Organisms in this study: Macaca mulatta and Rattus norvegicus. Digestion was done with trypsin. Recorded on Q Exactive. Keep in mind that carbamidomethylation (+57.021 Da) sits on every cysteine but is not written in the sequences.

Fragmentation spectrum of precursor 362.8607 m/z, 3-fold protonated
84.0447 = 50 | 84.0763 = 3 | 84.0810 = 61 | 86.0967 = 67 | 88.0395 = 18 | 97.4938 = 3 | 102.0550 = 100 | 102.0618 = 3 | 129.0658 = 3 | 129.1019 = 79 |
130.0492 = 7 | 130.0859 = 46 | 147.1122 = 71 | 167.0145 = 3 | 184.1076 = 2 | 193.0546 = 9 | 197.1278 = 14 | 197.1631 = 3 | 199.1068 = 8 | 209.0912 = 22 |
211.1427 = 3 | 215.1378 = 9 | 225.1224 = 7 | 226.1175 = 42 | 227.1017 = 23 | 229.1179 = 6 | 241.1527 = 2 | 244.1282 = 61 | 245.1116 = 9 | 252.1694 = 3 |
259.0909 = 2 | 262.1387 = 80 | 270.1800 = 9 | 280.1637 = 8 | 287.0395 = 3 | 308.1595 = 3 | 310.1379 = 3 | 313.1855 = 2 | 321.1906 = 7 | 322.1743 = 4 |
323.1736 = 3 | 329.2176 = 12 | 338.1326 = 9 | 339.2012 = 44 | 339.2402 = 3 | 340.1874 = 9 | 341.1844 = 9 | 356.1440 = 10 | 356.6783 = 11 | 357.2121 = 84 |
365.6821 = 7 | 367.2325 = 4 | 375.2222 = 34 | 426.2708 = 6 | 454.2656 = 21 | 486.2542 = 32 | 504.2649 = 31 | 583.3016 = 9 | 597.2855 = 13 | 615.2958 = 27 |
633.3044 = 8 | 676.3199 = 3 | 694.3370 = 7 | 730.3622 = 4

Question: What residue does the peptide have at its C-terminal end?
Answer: The residue is lysine (K).

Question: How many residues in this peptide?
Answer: Length: 9 residues.

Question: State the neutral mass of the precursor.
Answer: 1085.560 Da, where the mass equals 3 times (m/z − 1.00728).

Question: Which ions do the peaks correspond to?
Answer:
  147.11 y1 +K
  262.14 y2 +D
  375.22 y3 +I
  504.26 y4 +E
  633.30 y5 +E
  730.36 y6 +P
  365.68 y6^2
  244.13 b2 +DK
  357.21 b3 +I
  454.27 b4 +P
  583.30 b5 +E
  356.68 b6^2 +E
  129.10 y1-H2O
  130.09 y1-NH3
  245.11 y2-NH3
  486.25 y4-H2O
  615.30 y5-H2O
  226.12 b2-H2O
  227.10 b2-NH3
  339.20 b3-H2O
  340.19 b3-NH3
  694.34 b6-H2O
  88.04 a1
  329.22 a3
  426.27 a4
  211.14 internal-IP
  229.12 internal-ID
  259.09 internal-EE
  338.13 internal-PEE-H2O
  339.24 internal-KIP
  356.14 internal-PEE
  84.04 imm(E-H2O)
  84.08 imm(K-NH3)
  86.10 imm(L/I)
  102.06 imm(E)

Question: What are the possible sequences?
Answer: DKIPEEIDK (confidence 99%)

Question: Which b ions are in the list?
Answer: b2, b3, b4, b5 and b6.

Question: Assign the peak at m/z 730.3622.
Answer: It is y6 at m/z 730.3622: the last 6 residues (PEEIDK), charge 1+.

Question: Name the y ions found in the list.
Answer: y1, y2, y3, y4, y5 and y6.

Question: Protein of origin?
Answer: Microtubule associated protein 1A (MAP1A, F6VXP6, Macaca mulatta), residues 1676 to 1684; the same sequence is also encoded elsewhere (other genes: 1).